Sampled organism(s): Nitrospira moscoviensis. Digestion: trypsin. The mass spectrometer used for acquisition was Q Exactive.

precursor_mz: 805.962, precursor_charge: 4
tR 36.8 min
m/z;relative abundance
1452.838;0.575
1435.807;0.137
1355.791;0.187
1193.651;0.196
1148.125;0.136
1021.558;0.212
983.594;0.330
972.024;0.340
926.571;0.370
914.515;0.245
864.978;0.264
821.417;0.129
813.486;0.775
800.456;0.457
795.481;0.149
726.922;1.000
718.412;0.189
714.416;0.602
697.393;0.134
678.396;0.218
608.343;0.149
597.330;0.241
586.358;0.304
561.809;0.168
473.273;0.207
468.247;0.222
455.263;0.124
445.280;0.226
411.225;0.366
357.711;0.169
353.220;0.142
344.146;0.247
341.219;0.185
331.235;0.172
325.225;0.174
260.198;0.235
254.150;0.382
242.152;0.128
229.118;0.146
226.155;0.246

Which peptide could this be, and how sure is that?
STGKVIQVIGPVVDVEFPPGRLPNIYNALK
Est. probability: 0.99

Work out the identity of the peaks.
229.118 [internal VE] | 242.152 [internal IQ] | 254.150 [internal GPV] | 260.198 [y2] | 331.235 [y3] | 341.219 [internal VIQ] | 344.146 [internal DVE] | 353.220 [internal GPVV] | 357.711 [b7++] | 411.225 [internal PVVD] | 445.280 [y4] | 455.263 [b5-H2O] | 473.273 [b5] | 586.358 [b6] | 608.343 [y5] | 678.396 [y12++] | 714.416 [b7] | 718.412 [y13-NH3++] | 726.922 [y13++] | 795.481 [b8-H2O] | 800.456 [y14++] | 813.486 [b8] | 864.978 [y15++] | 914.515 [y16++] | 926.571 [b9] | 972.024 [y17++] | 983.594 [b10] | 1021.558 [y18++] | 1148.125 [y21++] | 1355.791 [y12] | 1435.807 [y13-NH3] | 1452.838 [y13]